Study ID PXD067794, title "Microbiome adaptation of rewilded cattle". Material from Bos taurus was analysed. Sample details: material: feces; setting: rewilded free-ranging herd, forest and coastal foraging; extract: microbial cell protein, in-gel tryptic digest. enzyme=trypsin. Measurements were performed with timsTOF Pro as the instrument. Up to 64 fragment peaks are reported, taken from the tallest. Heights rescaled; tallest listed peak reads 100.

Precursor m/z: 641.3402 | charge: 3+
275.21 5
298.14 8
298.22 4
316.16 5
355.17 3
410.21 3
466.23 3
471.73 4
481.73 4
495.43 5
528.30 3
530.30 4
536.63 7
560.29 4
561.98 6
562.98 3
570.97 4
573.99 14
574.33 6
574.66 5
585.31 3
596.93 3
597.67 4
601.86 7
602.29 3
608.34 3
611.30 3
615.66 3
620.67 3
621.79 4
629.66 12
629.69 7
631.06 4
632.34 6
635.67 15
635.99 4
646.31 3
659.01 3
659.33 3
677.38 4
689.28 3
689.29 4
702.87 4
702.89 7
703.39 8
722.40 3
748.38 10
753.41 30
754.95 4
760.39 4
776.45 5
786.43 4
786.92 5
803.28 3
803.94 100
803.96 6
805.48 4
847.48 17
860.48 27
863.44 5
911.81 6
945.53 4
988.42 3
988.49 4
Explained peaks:
275.21,y2
677.38,y6
776.45,y7
847.48,y8
601.86,y11^2+
702.89,y12^2+
753.41,y13^2+
803.94,y14^2+
860.48,y15^2+
573.99,y15^3+
316.16,b3
298.14,b3-H2O
635.67,parent-NH3^3+
703.39,y12^2+ isotope
Likeliest peptide: DSITTW(ox)EILAVSLSDKK
Conf.: very likely
Other possibilities: none close
Modifications: oxidation on W6
Molecular formula: C85H140N20O30
Theoretical neutral mass: 1921.0044 Da
Precursor error: -2.9 ppm
Matched intensity: 54%
Cleavages seen: 9 of 16
Organism: Bos taurus